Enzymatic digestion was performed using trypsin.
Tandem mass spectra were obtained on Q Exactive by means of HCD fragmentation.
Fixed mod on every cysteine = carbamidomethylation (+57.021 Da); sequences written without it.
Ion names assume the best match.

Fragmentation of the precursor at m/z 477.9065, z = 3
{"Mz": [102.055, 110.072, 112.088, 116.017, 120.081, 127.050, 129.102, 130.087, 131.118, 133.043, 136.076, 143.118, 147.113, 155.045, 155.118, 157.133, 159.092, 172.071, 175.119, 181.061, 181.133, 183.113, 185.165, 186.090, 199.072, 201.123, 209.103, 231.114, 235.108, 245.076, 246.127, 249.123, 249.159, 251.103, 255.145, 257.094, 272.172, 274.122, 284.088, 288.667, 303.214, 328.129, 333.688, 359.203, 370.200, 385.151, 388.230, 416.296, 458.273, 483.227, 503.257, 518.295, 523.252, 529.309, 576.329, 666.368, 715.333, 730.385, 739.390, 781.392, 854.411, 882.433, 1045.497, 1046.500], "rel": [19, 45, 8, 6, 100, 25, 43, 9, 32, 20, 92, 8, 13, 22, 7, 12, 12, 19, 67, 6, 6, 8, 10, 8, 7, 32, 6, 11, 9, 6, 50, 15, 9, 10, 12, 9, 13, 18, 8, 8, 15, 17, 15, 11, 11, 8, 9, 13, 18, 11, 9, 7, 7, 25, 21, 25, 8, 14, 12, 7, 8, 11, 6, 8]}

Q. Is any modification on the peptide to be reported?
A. No modifications to list.

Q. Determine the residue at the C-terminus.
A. Arginine [R].

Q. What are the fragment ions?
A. 136.076 Y immonium | 175.119 y1+ | 246.127 a2+ | 110.072 H immonium | 529.309 y5+ | 666.368 y6+ | 133.043 C(cam) immonium | 274.122 b2+ | 458.273 y4+ | 333.688 y6++ | 272.172 y2+ | 255.145 y2-NH3+ | 359.203 y3+ | 1046.500 y9+ M+1 | 112.088 R-NH3 immonium | 781.392 y7+ | 523.252 y9++ | 1045.497 y9+

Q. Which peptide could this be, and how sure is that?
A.
1. LCIYTDHAVSPR 0.99